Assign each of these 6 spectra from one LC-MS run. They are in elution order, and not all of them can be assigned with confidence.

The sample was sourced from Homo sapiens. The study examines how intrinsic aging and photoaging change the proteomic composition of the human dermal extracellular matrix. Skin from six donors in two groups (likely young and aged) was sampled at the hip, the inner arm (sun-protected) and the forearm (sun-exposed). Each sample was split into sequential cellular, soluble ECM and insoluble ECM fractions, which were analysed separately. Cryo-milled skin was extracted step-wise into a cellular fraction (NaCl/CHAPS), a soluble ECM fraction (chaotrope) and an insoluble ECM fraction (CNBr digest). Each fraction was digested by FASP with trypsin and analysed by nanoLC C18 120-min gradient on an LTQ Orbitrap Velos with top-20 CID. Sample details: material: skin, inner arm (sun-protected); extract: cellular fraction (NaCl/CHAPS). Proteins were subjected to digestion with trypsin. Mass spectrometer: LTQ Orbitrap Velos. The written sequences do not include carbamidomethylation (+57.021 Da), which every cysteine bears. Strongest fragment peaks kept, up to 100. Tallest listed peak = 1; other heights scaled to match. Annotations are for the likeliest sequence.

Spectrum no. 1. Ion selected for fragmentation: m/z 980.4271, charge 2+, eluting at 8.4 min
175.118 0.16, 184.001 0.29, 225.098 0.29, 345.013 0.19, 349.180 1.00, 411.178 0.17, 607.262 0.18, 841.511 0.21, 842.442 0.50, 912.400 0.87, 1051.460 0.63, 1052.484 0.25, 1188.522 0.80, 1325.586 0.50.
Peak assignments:
y1	175.118
y3	349.180
y10	1051.460
y11	1188.522
y12	1325.586
b2	225.098
b3	411.178
Best match: HSWSHHHEASTQADSSR
Confidence in the match: 0.90

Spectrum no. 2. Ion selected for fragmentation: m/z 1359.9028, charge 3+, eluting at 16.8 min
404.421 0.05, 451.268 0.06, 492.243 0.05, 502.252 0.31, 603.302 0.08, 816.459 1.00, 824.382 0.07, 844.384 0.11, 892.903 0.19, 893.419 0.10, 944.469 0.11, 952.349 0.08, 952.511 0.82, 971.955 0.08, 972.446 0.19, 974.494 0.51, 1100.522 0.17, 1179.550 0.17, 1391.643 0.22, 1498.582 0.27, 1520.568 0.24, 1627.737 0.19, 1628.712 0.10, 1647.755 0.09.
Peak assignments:
y4	492.243
y7	844.384
y8	972.446
y9	1100.522
y12	1391.643
y15	1647.755
y15²⁺	824.382
y16²⁺	892.903
y18²⁺	971.955
y22²⁺	1179.550
Best match: GSSGSQASDSEGHSEDSDTQSVSAHGQAGPHQQSHQESTR
Confidence in the match: 0.60

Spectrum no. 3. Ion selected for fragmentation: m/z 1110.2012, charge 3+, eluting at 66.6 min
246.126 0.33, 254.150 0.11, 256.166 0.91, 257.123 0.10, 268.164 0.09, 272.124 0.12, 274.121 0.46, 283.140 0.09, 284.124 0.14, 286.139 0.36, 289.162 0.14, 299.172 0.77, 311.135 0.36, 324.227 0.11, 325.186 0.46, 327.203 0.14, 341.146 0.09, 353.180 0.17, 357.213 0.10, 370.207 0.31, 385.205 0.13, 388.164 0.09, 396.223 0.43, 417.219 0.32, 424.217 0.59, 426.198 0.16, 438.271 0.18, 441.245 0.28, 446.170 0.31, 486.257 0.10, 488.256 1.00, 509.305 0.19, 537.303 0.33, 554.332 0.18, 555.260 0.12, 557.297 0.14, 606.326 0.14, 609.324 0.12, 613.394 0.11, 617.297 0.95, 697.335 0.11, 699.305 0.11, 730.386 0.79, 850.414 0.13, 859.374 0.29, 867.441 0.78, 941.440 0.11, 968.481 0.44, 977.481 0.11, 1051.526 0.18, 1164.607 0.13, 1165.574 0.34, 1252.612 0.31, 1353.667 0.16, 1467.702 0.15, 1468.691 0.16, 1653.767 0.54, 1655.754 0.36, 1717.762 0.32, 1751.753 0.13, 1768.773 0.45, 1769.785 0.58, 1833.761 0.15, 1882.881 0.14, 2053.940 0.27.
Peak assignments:
y2	289.162
y3	417.219
y4	488.256
y5	617.297
y6	730.386
y7	867.441
y8	968.481
y15	1717.762
y15²⁺	859.374
y21²⁺	1165.574
b3	256.166
b4	327.203
b5	441.245
b6	554.332
y7-NH3	850.414
y9-CH4SO	1051.526
y13-CH4SO	1467.702
y16-CH4SO	1768.773
y19-CH4SO	2053.940
b5-NH3	424.217
b6-NH3	537.303
b7-NH3	697.335
internal LC-CO	246.126
internal GDV	272.124
internal LC	274.121
internal IGD	286.139
internal LAN	299.172
internal ALAN	370.207
internal IGDV	385.205
internal NLC	388.164
internal CIGD	446.170
y16-CH4SO iso1	1769.785
Best match: AALANLCIGDVITAIDGENTSNM(ox)THLEAQNR
Confidence in the match: 0.90

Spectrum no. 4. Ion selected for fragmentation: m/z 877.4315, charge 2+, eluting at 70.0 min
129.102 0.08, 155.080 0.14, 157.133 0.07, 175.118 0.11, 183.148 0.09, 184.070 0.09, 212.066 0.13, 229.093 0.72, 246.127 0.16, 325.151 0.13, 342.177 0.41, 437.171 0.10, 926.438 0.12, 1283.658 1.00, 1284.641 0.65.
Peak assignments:
y1	175.118
y8	926.438
y11	1283.658
b2	229.093
b3	342.177
b2-NH3	212.066
b3-NH3	325.151
Best match: NNLEPLFEAYLGSMR
Confidence in the match: 0.90

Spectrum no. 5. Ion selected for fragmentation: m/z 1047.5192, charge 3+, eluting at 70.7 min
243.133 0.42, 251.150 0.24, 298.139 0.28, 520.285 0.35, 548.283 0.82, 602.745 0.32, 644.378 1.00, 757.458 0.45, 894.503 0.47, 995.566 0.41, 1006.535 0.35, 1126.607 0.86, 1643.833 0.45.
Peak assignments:
y5	644.378
y6	757.458
y7	894.503
y8	995.566
y9	1126.607
y14	1643.833
b2	243.133
internal LH	251.150
internal EPA	298.139
internal PAELH	548.283
Best match: EIASEPAELHVSYAPDFGTMTHLLENLR
Confidence in the match: 0.90

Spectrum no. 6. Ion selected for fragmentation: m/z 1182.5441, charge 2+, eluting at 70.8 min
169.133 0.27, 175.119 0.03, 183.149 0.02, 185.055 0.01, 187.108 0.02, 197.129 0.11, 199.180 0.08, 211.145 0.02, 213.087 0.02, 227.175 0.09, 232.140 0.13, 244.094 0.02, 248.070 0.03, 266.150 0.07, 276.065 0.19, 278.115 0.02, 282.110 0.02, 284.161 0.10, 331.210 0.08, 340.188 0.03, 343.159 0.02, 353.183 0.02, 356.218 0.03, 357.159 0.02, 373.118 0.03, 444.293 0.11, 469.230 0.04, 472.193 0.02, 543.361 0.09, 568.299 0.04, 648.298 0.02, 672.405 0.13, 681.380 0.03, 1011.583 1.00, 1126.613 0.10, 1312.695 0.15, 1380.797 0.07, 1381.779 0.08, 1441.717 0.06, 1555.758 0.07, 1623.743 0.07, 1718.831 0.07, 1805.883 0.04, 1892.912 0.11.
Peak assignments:
y1	175.119
y2	232.140
y3	331.210
y4	444.293
y5	543.361
y6	672.405
y9	1011.583
y10	1126.613
y11	1312.695
y12	1441.717
y13	1555.758
y14	1718.831
y15	1805.883
y16	1892.912
b2	276.065
b3	373.118
b4	472.193
a2	248.070
internal PV-CO	169.133
internal PL-CO	183.149
internal VS	187.108
internal PV	197.129
internal PL	211.145
internal DP	213.087
internal NE	244.094
internal PVS-H2O	266.150
internal YN	278.115
internal PVS	284.161
internal PLE	340.188
internal CPV	357.159
internal PLEE	469.230
internal PLEEV	568.299
internal PVSSYN	648.298
internal PLEEVI	681.380
Best match: DCPVSSYNEWDPLEEVIVGR
Confidence in the match: 0.99